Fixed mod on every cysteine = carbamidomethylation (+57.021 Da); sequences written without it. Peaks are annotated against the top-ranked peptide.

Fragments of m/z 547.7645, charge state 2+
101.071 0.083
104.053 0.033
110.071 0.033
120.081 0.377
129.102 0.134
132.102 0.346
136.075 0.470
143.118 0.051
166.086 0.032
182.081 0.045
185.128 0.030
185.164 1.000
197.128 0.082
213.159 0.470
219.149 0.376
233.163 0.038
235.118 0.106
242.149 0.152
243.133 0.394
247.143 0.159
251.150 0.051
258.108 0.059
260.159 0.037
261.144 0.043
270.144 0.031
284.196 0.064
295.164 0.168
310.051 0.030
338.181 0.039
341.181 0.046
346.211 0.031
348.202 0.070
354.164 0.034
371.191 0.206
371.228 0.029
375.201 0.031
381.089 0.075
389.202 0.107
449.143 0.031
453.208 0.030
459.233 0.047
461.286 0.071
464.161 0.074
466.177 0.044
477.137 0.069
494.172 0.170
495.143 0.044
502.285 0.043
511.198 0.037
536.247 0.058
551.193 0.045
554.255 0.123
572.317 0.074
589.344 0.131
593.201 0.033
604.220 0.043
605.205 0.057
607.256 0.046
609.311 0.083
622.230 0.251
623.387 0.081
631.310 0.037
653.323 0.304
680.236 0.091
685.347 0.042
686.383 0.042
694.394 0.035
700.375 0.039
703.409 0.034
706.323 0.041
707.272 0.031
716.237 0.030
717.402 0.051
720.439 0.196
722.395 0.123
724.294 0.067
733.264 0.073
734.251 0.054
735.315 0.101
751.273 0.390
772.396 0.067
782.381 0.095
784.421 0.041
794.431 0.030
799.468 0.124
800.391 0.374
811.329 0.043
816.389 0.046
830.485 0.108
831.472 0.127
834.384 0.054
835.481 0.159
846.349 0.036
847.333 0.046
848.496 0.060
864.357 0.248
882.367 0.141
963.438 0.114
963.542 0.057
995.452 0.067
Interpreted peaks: none
Proposed sequence: no reliable match
Observed mass: 1093.514 Da

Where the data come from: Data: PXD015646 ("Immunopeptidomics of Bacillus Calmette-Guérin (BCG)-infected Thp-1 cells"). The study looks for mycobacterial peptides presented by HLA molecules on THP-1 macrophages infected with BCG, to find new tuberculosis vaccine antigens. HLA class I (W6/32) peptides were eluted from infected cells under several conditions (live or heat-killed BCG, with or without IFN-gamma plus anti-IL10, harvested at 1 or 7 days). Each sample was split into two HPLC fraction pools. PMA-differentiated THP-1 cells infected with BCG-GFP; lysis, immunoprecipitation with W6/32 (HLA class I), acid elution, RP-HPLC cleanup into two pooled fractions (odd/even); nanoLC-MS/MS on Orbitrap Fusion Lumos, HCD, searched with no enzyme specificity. Conditions of this sample: organism: Homo sapiens infected with Mycobacterium bovis BCG; strain: THP-1; material: macrophage-like cells (PMA-differentiated); treatment: infection with BCG-GFP; extract: HLA class I-bound peptides (W6/32 immunoprecipitation); fraction: pooled odd HPLC fractions. Enzyme field: none; sample not digested. Acquisition instrument: Orbitrap Fusion Lumos.